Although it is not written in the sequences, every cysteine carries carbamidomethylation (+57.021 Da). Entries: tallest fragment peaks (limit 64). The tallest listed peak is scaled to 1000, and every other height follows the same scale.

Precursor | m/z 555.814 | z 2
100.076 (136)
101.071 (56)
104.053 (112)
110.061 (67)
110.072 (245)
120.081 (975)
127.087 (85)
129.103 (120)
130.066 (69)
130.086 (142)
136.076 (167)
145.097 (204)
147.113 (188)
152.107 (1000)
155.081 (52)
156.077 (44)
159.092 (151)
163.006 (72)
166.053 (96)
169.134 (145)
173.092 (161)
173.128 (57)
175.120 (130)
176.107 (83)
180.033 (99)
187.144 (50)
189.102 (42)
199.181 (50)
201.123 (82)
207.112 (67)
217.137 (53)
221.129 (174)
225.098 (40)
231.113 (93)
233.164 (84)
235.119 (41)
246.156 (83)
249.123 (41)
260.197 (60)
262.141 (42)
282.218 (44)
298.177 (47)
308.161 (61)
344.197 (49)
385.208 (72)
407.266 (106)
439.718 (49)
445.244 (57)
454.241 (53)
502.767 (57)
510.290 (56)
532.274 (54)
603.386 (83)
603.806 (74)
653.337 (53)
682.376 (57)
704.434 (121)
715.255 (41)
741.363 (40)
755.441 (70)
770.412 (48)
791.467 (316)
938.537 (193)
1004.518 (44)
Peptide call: ATFSTK(cr)FLK - strong
Mods: crotonylation on K6
Chemical formula: C54H83N11O14
Monoisotopic mass: 1109.6121 Da
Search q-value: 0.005
Source protein: Malate:quinone oxidoreductase (mqo, Q8XE45)
Location: 345-353
Order not fixed by the main ion series: A1-T2
What each peak is: immonium F at 120.081, y(6) at 791.467, a(2) at 145.097, y(7) at 938.537, y(1) at 147.113, b(2) at 173.092, y(1)-NH3 at 130.086, y(5) at 704.434, y(1)-H2O at 129.103, y(3) at 407.266, y(4) at 603.386, int(STK(cr)) at 385.208, y(2) at 260.197, int(TK(cr)F) at 445.244, int(FSTK(cr)) at 532.274, b(2)-H2O at 155.081

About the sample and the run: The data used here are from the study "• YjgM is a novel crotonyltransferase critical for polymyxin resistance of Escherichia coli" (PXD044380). The specimen is from Escherichia coli. Sample conditions: material: whole-cell protein; genotype: wild type; extract: crotonyl-lysine peptide enrichment. Enzyme used for proteolysis: trypsin. Spectra were acquired by HCD fragmentation; the instrument was Q Exactive.